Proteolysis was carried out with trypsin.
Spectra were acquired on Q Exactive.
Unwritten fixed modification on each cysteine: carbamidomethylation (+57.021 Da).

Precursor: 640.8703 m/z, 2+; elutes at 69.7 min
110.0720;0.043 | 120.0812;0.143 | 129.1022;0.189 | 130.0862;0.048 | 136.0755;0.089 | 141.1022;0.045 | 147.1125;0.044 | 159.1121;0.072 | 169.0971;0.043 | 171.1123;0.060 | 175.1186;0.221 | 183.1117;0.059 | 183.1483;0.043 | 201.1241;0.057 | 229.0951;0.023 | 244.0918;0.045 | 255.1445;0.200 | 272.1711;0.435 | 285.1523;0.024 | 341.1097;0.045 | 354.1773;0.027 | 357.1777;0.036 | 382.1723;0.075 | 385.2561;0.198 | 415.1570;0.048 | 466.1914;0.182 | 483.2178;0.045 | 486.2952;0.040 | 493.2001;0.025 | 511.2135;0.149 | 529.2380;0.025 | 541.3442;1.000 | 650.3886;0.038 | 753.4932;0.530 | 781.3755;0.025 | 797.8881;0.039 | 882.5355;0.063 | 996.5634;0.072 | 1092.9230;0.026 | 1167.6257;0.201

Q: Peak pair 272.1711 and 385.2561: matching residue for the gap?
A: The peaks are 113.0850 apart, matching leucine or isoleucine (L/I) with residue mass 113.0841.

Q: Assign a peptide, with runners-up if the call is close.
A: IGNNELVGVIPR (confidence 99%)

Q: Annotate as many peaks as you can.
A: y1 at 175.1186 | y2 at 272.1711 | y3 at 385.2561 | y5 at 541.3442 | y7 at 753.4932 | y8 at 882.5355 | y11 at 1167.6257 | b2 at 171.1123 | b3 at 285.1523 | y2-NH3 at 255.1445 | b4-NH3 at 382.1723 | b5-NH3 at 511.2135 | int NE at 244.0918 | int NEL at 357.1777 | int GNNE at 415.1570

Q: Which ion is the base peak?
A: Peak at m/z 541.3442, assigned y5: the last 5 residues (GVIPR), charge 1+.

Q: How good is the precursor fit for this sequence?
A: m/z (calc) = 640.8697; error = +0.9 ppm.

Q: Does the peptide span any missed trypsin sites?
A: None present.